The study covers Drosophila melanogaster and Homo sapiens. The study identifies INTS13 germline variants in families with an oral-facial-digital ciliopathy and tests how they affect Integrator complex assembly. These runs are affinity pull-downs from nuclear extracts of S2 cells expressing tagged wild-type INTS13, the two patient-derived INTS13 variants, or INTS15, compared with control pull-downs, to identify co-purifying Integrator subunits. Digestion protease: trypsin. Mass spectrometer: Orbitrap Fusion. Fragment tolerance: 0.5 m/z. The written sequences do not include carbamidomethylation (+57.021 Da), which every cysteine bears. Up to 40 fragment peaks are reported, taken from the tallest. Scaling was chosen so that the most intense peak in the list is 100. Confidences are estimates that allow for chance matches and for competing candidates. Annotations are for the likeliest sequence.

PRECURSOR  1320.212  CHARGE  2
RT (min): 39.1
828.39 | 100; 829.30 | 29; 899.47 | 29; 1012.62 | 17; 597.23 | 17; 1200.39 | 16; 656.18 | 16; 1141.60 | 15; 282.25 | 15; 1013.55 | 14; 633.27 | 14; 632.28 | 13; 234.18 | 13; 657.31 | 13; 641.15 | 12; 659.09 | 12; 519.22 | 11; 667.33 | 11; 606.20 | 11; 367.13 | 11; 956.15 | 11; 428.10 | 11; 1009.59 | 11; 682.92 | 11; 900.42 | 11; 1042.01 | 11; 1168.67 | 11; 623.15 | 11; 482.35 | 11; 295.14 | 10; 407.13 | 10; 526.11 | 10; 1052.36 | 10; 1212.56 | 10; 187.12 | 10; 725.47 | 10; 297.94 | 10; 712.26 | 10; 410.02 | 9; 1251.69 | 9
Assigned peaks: 234.18 = y2 +SK, 519.22 = y5 +TAI, 632.28 = y6 +L, 828.39 = y8 +PV, 899.47 = y9 +A, 1012.62 = y10 +L, 1141.60 = y11 +E, 1212.56 = y12 +A, 428.10 = b4, 656.18 = b6 +LD, 829.30 = y8 13C, 900.42 = y9 13C, 1013.55 = y10 13C
Interpretation: VLQSLDISDNNLDAELAPVLTAISK
Match probability: 90%
Next best: n/a
Mods: none
Theoretical neutral mass: 2638.4065 Da
Share of listed intensity explained: 49%
Bonds covered: 10 of 24
Measured neutral mass: 2638.409 Da